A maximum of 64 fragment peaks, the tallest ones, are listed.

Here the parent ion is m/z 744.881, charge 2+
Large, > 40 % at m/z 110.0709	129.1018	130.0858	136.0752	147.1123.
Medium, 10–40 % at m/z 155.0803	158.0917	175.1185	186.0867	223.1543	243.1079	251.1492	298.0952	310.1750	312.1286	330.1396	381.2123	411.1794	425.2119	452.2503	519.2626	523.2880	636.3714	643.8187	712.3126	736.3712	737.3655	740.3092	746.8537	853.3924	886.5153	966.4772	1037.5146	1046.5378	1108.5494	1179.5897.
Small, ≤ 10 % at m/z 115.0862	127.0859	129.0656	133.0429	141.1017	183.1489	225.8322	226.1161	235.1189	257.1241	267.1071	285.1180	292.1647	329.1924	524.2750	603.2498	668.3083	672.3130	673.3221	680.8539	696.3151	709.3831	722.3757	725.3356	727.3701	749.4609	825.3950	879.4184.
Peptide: [Carbamidomethyl]-AGGSLC[Carbamidomethyl]HILAAAYK
Confidence: high
Alternatives: none
Monoisotopic mass: 1487.7555 Da
Share of listed intensity explained: 78%
Cleavages seen: 13 of 13
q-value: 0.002
Organism: Homo sapiens
Precursor neutral mass: 1487.747 Da
Order taken from the database: none
What each peak is: y1 at 147.11, y2 at 310.18, y3 at 381.21, y4 at 452.25, y5 at 523.29, y6 at 636.37, y7 at 749.46, y8 at 886.52, y9 at 1046.54, y13²⁺ at 680.85, b1 at 129.07, b2 at 186.09, b3 at 243.11, b4 at 330.14, b6 at 603.25, b7 at 740.31, b8 at 853.39, b9 at 966.48, b10 at 1037.51, b10²⁺ at 519.26, b11 at 1108.55, b12 at 1179.59, y1-H2O at 129.10, y1-NH3 at 130.09, y2-H2O at 292.16, b4-H2O at 312.13, b5-H2O at 425.21, a2 at 158.09, a7 at 712.31, a8 at 825.40, precursor-NH3²⁺ at 736.37, internal HI-CO at 223.15, internal HI at 251.15, internal C[Carbamidomethyl]H at 298.10, internal LC[Carbamidomethyl]H at 411.18, immonium H at 110.07, immonium C(cam) at 133.04, immonium Y at 136.08

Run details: The sample material stems from Homo sapiens. Conditions of this sample: strain: Expi293F; material: purified recombinant PBAF complex bound to acetylated nucleosome; treatment: DSS cross-linking with ADP-BeF3. Proteins were proteolysed with trypsin. Instrument: Q Exactive; fragmentation: HCD.